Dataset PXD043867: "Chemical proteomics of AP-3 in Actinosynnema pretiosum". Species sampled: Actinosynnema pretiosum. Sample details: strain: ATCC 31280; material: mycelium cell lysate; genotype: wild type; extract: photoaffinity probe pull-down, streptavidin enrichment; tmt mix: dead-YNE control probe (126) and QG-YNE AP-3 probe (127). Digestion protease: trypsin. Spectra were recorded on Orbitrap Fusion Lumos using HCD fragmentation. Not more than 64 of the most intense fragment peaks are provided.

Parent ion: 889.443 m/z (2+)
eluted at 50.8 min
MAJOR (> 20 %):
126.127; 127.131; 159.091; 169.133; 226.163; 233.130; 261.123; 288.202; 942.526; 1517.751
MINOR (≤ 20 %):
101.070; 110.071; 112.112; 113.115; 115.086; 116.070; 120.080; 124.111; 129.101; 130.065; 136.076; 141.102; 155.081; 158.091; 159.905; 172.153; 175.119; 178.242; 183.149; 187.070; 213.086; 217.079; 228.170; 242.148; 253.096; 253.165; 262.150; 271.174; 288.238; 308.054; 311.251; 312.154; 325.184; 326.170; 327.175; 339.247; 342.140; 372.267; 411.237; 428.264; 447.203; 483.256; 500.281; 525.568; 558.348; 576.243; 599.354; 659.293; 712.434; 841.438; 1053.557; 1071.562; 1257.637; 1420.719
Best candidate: M[+15.9949]IPYWETEIVPDLR (prob. 99%)
Mods: oxidation on M1
Explained intensity: 56%
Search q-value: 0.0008
Protein match: 2,3-bisphosphoglycerate-dependent phosphoglycerate mutase (gpmA, A0AA45R278)
Protein positions: 160-173
Precursor neutral mass: 1776.871 Da
Identified fragments: 136.08 (imm Y); 158.09 (y1-17); 159.09 (imm W); 175.12 (y1); 213.09 (internal PD); 233.13 (a2); 261.12 (b2); 271.17 (y2-17); 288.20 (y2); 312.15 (internal VPD); 326.17 (internal PDL); 447.20 (internal PYW); 483.26 (y4-17); 500.28 (y4); 576.24 (internal PYWE); 599.35 (y5); 712.43 (y6); 942.53 (y8); 1053.56 (y9-18); 1071.56 (y9); 1257.64 (y10); 1420.72 (y11); 1517.75 (y12)